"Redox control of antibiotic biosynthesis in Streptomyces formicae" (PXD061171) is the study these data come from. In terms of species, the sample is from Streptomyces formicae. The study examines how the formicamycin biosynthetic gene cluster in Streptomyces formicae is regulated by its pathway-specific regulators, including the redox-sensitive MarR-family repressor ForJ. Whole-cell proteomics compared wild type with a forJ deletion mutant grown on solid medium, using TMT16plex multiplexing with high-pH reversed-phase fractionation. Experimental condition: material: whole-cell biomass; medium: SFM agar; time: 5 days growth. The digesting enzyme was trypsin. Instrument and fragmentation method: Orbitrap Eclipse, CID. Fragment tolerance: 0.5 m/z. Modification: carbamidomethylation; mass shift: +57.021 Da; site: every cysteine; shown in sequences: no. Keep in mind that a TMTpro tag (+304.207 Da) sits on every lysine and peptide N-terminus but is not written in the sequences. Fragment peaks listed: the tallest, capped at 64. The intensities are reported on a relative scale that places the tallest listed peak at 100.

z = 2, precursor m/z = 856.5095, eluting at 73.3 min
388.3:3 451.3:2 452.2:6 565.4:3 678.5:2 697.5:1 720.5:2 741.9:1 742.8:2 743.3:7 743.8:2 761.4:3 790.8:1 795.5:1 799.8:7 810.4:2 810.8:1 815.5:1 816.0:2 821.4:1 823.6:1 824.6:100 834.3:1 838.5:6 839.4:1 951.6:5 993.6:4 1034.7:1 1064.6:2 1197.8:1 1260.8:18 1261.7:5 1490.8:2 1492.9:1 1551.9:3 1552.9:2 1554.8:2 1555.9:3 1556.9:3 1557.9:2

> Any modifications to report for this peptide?
Yes. To report: oxidation on M1.

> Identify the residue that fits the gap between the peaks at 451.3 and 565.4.
Gap of 114.1 observed, consistent with residue mass 114.0 for asparagine (N).

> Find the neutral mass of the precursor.
Evaluating 2 × (m/z − 1.00728) gives 1711.004 Da.

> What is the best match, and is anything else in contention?
M[Oxidation]PVILCINK
Match probability: 99%

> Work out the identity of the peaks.
y1 (451.3), b1 (452.2), y2 (565.4), b4-18 (743.3), b4 (761.4), y4 (838.5), y4 iso1 (839.4), y5 (951.6), y6 (1064.6), y8 (1260.8), b8 (1261.7)

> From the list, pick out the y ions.
y1, y2, y4, y5, y6 and y8.